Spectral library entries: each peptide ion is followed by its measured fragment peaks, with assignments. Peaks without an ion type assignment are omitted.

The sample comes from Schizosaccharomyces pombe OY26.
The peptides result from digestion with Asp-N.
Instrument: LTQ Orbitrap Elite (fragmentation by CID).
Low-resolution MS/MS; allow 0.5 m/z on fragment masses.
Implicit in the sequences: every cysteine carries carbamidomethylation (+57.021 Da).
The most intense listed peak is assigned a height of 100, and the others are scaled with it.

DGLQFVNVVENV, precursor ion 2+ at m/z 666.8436
* 361.1 ... 24 (y3)
* 442.3 ... 30 (y4-H2O)
* 460.2 ... 57 (y4)
* 559.3 ... 33 (y5)
* 561.3 ... 54 (b5)
* 754.4 ... 28 (y7-H2O)
* 772.4 ... 50 (y7)
* 774.4 ... 51 (b7)
* 873.4 ... 100 (b8)
* 874.4 ... 38 (b8 isotope)
* 919.4 ... 43 (y8)
* 972.5 ... 69 (b9)
* 1101.5 ... 41 (b10)
Conf.: confident

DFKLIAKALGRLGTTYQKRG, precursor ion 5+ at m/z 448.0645
* 136.0 ... 9 (imm Y)
* 235.1 ... 19 (a2)
* 360.3 ... 20 (y3)
* 450.9 ... 13 (y12+++)
* 471.3 ... 7 (y4-NH3)
* 474.6 ... 100 (y13+++)
* 488.3 ... 30 (y4)
* 489.4 ... 10 (y4 isotope)
* 504.4 ... 9 (b4)
* 517.2 ... 41 (y14+++)
* 520.3 ... 11 (b10-H2O++)
* 529.6 ... 10 (b10++ or b15+++)
* 616.3 ... 31 (y17+++)
* 618.7 ... 24 (y11++)
* 675.8 ... 21 (y12++)
* 688.5 ... 6 (b6)
Conf.: confident

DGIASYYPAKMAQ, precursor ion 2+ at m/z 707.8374
* 286.1 ... 9 (b3)
* 556.3 ... 7 (y10-H2O++)
* 589.2 ... 18 (b6-H2O)
* 607.3 ... 7 (b6)
* 645.3 ... 100 (y6)
* 646.3 ... 20 (y6 isotope)
* 742.2 ... 8 (a7)
* 752.3 ... 17 (b7-H2O)
* 753.3 ... 8 (b7-H2O isotope)
* 770.2 ... 33 (b7)
* 808.3 ... 74 (y7)
* 809.4 ... 18 (y7 isotope)
* 938.4 ... 8 (b9)
* 971.4 ... 15 (y8)
* 1058.4 ... 20 (y9)
* 1129.5 ... 12 (y10)
* 1197.5 ... 11 (b11)
* 1268.5 ... 31 (b12)
* 1269.5 ... 20 (b12 isotope)
Conf.: confident